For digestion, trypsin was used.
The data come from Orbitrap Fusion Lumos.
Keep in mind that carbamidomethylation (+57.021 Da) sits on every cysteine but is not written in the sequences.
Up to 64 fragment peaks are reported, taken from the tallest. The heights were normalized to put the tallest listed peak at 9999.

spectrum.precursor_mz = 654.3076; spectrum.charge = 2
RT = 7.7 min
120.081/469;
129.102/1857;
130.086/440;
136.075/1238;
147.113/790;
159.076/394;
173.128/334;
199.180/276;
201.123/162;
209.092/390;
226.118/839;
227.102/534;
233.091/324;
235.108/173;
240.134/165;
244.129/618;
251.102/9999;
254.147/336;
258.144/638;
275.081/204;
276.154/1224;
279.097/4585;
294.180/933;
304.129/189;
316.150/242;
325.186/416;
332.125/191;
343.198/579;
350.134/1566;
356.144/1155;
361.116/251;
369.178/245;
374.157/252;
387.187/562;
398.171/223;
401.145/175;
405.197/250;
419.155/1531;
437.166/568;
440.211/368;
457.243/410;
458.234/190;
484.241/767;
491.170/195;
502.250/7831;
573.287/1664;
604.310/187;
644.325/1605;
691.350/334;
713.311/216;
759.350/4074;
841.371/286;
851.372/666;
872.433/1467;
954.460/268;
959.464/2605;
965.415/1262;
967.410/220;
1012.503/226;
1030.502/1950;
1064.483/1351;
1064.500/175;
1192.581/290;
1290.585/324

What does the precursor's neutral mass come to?
1306.601 Da, found by subtracting 1.00728 from the m/z and multiplying the difference by 2.

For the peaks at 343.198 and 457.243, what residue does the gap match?
Peak-to-peak difference 114.045; matches asparagine (N), residue mass 114.043.

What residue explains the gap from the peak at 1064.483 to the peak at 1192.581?
For a gap of 128.098, the match is lysine (K), with residue mass 128.095.

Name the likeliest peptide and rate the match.
DKVNCSFYFK - 99%

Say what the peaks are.
147.113 -> y1; 294.180 -> y2; 604.310 -> y4; 691.350 -> y5; 965.415 -> y7; 1064.483 -> y8; 1192.581 -> y9; 244.129 -> b2; 343.198 -> b3; 457.243 -> b4; 851.372 -> b7; 129.102 -> y1-H2O; 130.086 -> y1-NH3; 226.118 -> b2-H2O; 227.102 -> b2-NH3; 325.186 -> b3-H2O; 440.211 -> b4-NH3; 120.081 -> immonium F; 136.075 -> immonium Y

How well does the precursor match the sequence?
By calculation the m/z is 654.3081, which means an error of -0.7 ppm.

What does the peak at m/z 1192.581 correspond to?
m/z 1192.581 is assigned as y9, that is, the last 9 residues (KVNCSFYFK), charge 1+.